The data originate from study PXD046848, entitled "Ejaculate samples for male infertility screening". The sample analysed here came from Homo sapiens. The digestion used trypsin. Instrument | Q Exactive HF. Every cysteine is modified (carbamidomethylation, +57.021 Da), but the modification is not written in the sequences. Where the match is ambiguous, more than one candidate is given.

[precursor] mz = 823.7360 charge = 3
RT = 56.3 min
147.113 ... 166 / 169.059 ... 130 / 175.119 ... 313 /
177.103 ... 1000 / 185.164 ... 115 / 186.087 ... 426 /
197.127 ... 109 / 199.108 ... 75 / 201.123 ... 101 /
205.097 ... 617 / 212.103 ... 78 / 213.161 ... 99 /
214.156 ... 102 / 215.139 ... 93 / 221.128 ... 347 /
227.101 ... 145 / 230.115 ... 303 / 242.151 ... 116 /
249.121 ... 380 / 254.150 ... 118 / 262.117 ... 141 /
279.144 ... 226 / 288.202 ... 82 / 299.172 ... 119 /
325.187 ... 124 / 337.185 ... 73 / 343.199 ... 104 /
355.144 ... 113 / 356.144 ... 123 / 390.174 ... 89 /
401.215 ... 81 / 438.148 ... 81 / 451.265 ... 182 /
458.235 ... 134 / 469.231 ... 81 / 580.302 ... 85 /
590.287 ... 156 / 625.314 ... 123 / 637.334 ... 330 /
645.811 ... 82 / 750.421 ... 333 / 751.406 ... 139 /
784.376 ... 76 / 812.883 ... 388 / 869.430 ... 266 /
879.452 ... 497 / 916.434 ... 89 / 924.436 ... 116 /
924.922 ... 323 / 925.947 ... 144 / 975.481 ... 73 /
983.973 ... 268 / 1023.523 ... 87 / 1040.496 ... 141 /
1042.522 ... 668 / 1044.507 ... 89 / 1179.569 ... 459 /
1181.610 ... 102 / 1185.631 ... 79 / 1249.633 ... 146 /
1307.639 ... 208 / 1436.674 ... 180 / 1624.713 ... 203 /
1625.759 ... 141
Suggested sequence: GFGQLTQLGMEQHYELGEYIR
Confidence in the match: secure, 99%
Modifications: none; Elemental formula: C110H165N29O34S; Calculated monoisotopic mass: 2468.1794 Da; Precursor error: +2.7 ppm; Matched intensity: 70%; Bond coverage: 18 of 20; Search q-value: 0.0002; Peptide ends: one end was not made by the enzyme
What each peak is: 175.119 y1; 177.103 a2; 186.087 internal GQ; 197.127 internal LT-H2O; 205.097 b2; 212.103 internal TQ-H2O; 214.156 internal QL-CO; 215.139 internal LT; 230.115 internal TQ; 242.151 internal QL; 262.117 b3; 288.202 y2; 299.172 internal GQL; 325.187 internal QLT-H2O; 343.199 internal QLT; 390.174 b4; 451.265 y3; 580.302 y4; 590.287 y9++; 637.334 y5; 645.811 y10-NH3++; 750.421 y6; 784.376 y12++; 812.883 y13++; 869.430 y14++; 879.452 y7; 924.436 y15-H2O++; 924.922 y15-NH3++; 983.973 y16++; 1040.496 y17++; 1042.522 y8; 1179.569 y9; 1307.639 y10; 1436.674 y11; 1624.713 y13